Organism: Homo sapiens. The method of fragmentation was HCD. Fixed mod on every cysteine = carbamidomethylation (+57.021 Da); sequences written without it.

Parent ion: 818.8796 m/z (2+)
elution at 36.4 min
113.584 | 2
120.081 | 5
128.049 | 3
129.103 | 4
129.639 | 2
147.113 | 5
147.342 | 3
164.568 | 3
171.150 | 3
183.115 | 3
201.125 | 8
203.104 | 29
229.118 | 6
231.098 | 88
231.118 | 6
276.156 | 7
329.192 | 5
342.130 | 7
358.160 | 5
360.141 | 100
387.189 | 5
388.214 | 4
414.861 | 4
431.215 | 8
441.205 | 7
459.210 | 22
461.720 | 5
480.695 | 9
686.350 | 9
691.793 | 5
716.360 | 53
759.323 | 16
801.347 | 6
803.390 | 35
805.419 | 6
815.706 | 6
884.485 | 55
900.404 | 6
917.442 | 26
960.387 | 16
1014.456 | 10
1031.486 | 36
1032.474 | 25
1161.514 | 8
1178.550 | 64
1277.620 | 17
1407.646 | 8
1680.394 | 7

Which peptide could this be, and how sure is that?
TEEVFNNSPTNQEK - 99%

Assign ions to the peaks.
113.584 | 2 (?)
120.081 | 5 (Imm-F)
128.049 | 3 (?)
129.103 | 4 (y1-H2O)
129.639 | 2 (?)
147.113 | 5 (y1)
147.342 | 3 (?)
164.568 | 3 (?)
171.150 | 3 (?)
183.115 | 3 (?)
201.125 | 8 (int(EV-CO))
203.104 | 29 (a2)
229.118 | 6 (int(EV))
231.098 | 88 (b2)
231.118 | 6 (?)
276.156 | 7 (y2)
329.192 | 5 (?)
342.130 | 7 (b3-H2O)
358.160 | 5 (int(EEV))
360.141 | 100 (b3)
387.189 | 5 (y3-NH3)
388.214 | 4 (?)
414.861 | 4 (?)
431.215 | 8 (a4)
441.205 | 7 (b4-H2O)
459.210 | 22 (b4)
461.720 | 5 (?)
480.695 | 9 (?)
686.350 | 9 (?)
691.793 | 5 (?)
716.360 | 53 (y6)
759.323 | 16 (?)
801.347 | 6 (?)
803.390 | 35 (y7)
805.419 | 6 (?)
815.706 | 6 (?)
884.485 | 55 (?)
900.404 | 6 (y8-NH3)
917.442 | 26 (y8)
960.387 | 16 (?)
1014.456 | 10 (y9-NH3)
1031.486 | 36 (y9)
1032.474 | 25 (?)
1161.514 | 8 (y10-NH3)
1178.550 | 64 (y10)
1277.620 | 17 (y11)
1407.646 | 8 (?)
1680.394 | 7 (?)

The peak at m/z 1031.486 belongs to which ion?
m/z 1031.486 = y9; the last 9 residues (NNSPTNQEK), charge 1+.

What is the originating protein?
Probable methyltransferase-like protein 25 (METTL25, Q8N6Q8), residues 258 to 271.

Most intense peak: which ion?
Assignment for m/z 360.141: b3, i.e. the first 3 residues (TEE), charge 1+.

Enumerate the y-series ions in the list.
y1, y2, y6, y7, y8, y9, y10 and y11.